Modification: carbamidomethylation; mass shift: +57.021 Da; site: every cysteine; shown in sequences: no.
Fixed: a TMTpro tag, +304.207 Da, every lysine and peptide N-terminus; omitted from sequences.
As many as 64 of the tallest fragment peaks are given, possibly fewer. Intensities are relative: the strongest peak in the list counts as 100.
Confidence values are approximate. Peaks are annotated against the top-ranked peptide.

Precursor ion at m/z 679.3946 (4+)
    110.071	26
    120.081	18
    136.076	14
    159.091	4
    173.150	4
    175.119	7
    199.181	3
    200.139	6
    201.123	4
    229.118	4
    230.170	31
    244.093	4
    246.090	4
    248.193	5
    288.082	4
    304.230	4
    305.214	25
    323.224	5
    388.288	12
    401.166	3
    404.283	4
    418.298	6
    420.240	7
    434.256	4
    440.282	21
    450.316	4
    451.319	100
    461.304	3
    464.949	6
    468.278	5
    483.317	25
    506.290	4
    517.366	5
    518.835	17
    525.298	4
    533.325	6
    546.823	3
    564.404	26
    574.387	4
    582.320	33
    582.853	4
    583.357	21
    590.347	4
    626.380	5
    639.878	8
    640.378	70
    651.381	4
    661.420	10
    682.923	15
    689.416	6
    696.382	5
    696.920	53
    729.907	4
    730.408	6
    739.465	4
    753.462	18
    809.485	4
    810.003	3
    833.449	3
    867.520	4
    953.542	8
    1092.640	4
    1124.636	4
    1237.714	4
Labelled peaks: 451.319 y1 +K | 564.404 y2 +I | 809.485 y4 +MN | 420.240 b1 +D | 533.325 b2 +L | 483.317 b3(2+) +K | 518.835 b4(2+) +A | 583.357 b5(2+) +E | 640.378 b6(2+) +N | 696.920 b7(2+) +L | 753.462 b8(2+) +L | 810.003 b9(2+) +L | 867.520 b10(2+) +D | 953.542 b12(2+) +GD | 661.420 y3-17 | 201.123 internal LD-28 | 229.118 internal LD | 244.093 internal EN | 246.090 internal MN | 288.082 internal DGD | 401.166 internal LDGD | 305.214 cleaved tag
What it could be:
1) DLKAENLLLDGDMNIK | secure
Mods: only the fixed ones
Elemental formula: C101[13C]21H207N23[15N]6O36S
Mass error: -0.5 ppm
Bond coverage: 13 of 15
Protein match: Serine/threonine-protein kinase MARK1 (MARK1, Q9P0L2)
Protein positions: 182-197
Stretches of unproven order: G11-D12, M13-N14

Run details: Origin (species): Homo sapiens. Proteolytic enzyme: trypsin. The instrument in this experiment was Orbitrap Exploris 480; ions were fragmented by HCD.